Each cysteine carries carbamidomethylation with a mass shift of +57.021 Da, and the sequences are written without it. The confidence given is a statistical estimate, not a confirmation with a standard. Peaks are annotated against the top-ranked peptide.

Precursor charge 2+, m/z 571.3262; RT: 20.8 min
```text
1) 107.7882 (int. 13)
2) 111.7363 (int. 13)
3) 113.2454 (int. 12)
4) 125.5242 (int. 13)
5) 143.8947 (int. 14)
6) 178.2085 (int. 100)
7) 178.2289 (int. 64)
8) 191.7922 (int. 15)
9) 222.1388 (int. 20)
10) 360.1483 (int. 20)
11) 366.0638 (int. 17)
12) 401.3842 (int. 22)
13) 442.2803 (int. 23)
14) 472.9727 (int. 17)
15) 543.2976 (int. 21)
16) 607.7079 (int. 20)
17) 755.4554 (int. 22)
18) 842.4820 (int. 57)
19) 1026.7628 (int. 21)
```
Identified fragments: 442.28 -> y4, 755.46 -> y7, 842.48 -> y8
Best hit: GK(gg)SGQKPGLR, 0.90
Molecular formula: C47H84N18O15
Theoretical neutral mass: 1140.6364 Da
Precursor error: +1.3 ppm
Intensity explained: 20%
Backbone bonds with an ion: 3 of 9
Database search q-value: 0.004
Protein match: Vitamin K-dependent gamma-carboxylase (GGCX, P38435)
Organism: Homo sapiens

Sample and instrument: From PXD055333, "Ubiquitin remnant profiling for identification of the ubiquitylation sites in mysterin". The origin of the sample is Homo sapiens. Digestion: trypsin. Mass spectrometer: Orbitrap Fusion Lumos. Fragmentation method: HCD.